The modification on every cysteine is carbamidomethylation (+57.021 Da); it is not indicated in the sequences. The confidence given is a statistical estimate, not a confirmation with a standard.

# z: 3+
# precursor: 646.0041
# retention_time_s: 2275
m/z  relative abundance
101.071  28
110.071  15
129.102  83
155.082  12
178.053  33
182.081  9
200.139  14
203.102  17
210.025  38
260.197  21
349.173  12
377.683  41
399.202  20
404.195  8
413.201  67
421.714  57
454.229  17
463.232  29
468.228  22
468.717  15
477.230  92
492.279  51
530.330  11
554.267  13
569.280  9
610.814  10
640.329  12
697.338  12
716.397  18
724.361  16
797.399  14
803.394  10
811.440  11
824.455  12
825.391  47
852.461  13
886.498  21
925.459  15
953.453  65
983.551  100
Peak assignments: 101.071 [immonium Q], 110.071 [immonium H], 155.082 [PG internal], 200.139 [AK internal], 260.197 [y2], 349.173 [b6(2+)], 377.683 [b7(2+)], 404.195 [b8-H2O(2+)], 413.201 [b8(2+)], 454.229 [PGLAD internal], 468.228 [b4], 468.717 [b9-NH3(2+)], 477.230 [b9(2+)], 492.279 [y10(2+)], 530.330 [y5], 554.267 [b11(2+)], 569.280 [b5], 610.814 [b12(2+)], 640.329 [prec-NH3(3+)], 697.338 [b6], 716.397 [y7], 797.399 [a8], 803.394 [b16(2+)], 825.391 [b8], 886.498 [y9], 925.459 [a9], 953.453 [b9], 983.551 [y10]
First choice: SSRHTQGAQPGLADQAAKL - near certain
PTMs: none | Molecular formula: C80H134N28O28 | Mass error: -0.9 ppm | Explained intensity: 69% | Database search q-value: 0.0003 | Source protein: SRC kinase signaling inhibitor 1 (SRCIN1, Q9C0H9) | Organism: Homo sapiens

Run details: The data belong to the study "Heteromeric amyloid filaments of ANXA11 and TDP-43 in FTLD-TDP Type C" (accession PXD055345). Source species: Homo sapiens. Sarkosyl-insoluble filaments, HFIP disassembly, urea, reduction/alkylation, chymotrypsin digestion, STAGE-tip fractionation (5-60% MeCN), nanoLC C18, Q Exactive Plus, DDA top15. Recorded for this sample: material: prefrontal cortex, sarkosyl-insoluble filament extract; clinical group: FTLD-TDP type C; extract: sarkosyl-insoluble, chymotrypsin digest; fraction: 2. Proteolytic enzyme: chymotrypsin. MS instrument: Q Exactive Plus | fragmentation: HCD.